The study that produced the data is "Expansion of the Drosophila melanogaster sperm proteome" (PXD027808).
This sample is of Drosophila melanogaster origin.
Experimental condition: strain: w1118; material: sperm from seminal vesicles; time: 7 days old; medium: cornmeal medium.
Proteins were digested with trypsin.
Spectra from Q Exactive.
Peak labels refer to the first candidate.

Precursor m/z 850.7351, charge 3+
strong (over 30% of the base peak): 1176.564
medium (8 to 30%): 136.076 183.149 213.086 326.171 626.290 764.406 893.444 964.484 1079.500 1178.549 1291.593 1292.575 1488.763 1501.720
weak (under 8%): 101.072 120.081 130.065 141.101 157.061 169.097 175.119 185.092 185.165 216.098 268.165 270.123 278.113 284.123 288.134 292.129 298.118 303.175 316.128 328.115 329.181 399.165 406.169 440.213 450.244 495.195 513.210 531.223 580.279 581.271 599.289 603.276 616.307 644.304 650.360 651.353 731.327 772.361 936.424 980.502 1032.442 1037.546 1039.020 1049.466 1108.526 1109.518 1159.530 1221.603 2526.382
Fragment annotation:
y10 1176.56
internal PID 326.17
y8 964.48
y11 1291.59
y6 764.41
y9 1079.50
y7 893.44
b5-18 626.29
immonium Y 136.08
y13 1501.72
internal DP 213.09
y3 450.24
y5 650.36
y1 175.12
internal QYN 406.17
y19-17^2+ 1109.52
internal YN 278.11
internal TN 216.10
b2-18 298.12
internal PDA 284.12
b4-18 513.21
b8-17 1032.44
internal NPID 440.21
y10-17 1159.53
b5 644.30
b8 1049.47
internal DP-28 185.09
y10-17^2+ 580.28
b4 531.22
internal TNI 329.18
b2 316.13
y2 303.18
b6 772.36
a2 288.13
b3-18 399.17
immonium Q 101.07
immonium F 120.08
a5 616.31
internal DPD 328.12
internal QY 292.13
Call: EWTNIQYNPIDPDAENSLFQR - 99%
Formula: C113H164N30O38
Precursor mass error: +0.5 ppm
Explained intensity: 76%
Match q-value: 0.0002
Taxon: Drosophila melanogaster
Neutral mass: 2549.183 Da